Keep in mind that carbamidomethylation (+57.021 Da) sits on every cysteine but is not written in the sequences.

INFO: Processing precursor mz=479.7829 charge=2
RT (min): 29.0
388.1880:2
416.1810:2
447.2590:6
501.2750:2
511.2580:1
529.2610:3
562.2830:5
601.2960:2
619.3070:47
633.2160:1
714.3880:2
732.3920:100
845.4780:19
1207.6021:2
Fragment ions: y(5) at 447.2590, y(6) +D at 562.2830, y(7) +G at 619.3070, y(8) +I at 732.3920, y(9) +L at 845.4780, y(7)-H2O at 601.2960, y(8)-H2O at 714.3880
Proposed peptide: LLIGDSGVGK
Match confidence: 0.80
Other possibilities: LLLGDSGVGK (prob. 0.10)
Precursor neutral mass: 957.551 Da

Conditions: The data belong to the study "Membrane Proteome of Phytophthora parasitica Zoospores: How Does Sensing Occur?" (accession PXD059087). Origin (species): Phytophthora nicotianae. Conditions of this sample: material: zoospore flagella membrane fraction; time: zoospore stage; medium: V8 liquid medium, then 2% water agar for 7 days, zoospores released in water; extract: membrane-enriched (Mem-PER), SDS-PAGE gel band in-gel tryptic digest. Digestion enzyme: trypsin. Spectra from timsTOF Pro.